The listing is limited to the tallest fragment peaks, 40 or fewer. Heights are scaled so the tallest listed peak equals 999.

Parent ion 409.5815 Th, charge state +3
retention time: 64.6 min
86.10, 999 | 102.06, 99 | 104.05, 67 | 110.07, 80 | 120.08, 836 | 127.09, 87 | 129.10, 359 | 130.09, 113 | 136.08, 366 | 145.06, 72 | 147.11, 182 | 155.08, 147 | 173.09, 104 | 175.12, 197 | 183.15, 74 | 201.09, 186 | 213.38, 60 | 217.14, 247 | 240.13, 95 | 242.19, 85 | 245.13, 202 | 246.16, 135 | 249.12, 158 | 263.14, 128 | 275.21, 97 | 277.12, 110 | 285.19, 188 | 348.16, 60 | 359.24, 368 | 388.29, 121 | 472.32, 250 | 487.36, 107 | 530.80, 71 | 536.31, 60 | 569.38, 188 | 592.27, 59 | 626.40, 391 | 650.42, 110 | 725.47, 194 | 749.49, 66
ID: GSIMLVGPLLAR
Match probability: 99%
PTMs: none
Elemental formula: C55H99N15O14S
Monoisotopic mass: 1225.7217 Da
Precursor error: +0.8 ppm
Share of listed intensity explained: 51%
Bonds covered: 8 of 11
Neutral mass: 1225.723 Da
Order not fixed by the main ion series: G1-S2, I3-L5
Matched peaks:
86.10, 999 "imm L/I" | 102.06, 99 "?" | 104.05, 67 "imm M" | 110.07, 80 "?" | 120.08, 836 "?" | 127.09, 87 "GP-CO internal" | 129.10, 359 "?" | 130.09, 113 "?" | 136.08, 366 "?" | 145.06, 72 "b2" | 147.11, 182 "?" | 155.08, 147 "GP internal" | 173.09, 104 "?" | 175.12, 197 "y1" | 183.15, 74 "?" | 201.09, 186 "?" | 213.38, 60 "?" | 217.14, 247 "IM-CO internal" | 240.13, 95 "b3-H2O" | 242.19, 85 "?" | 245.13, 202 "IM internal" | 246.16, 135 "y2" | 249.12, 158 "?" | 263.14, 128 "?" | 275.21, 97 "?" | 277.12, 110 "?" | 285.19, 188 "y5²⁺" | 348.16, 60 "?" | 359.24, 368 "y3" | 388.29, 121 "?" | 472.32, 250 "y4" | 487.36, 107 "?" | 530.80, 71 "?" | 536.31, 60 "?" | 569.38, 188 "y5" | 592.27, 59 "?" | 626.40, 391 "y6" | 650.42, 110 "?" | 725.47, 194 "y7" | 749.49, 66 "?"
Likely interfering peptide: FEAEVYVLKK/3 at m/z 409.23, with 147.11 -> y1 | 275.21 -> y2 | 277.12 -> b2 | 348.16 -> b3 | 388.29 -> y3 | 487.36 -> y4 | 650.42 -> y5 | 749.49 -> y6

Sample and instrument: Taxonomy: Maribacter sp. MAR_2009_72. Digestion of the proteins employed trypsin. The peptide ions were fragmented by HCD; the mass spectrometer was Q Exactive HF.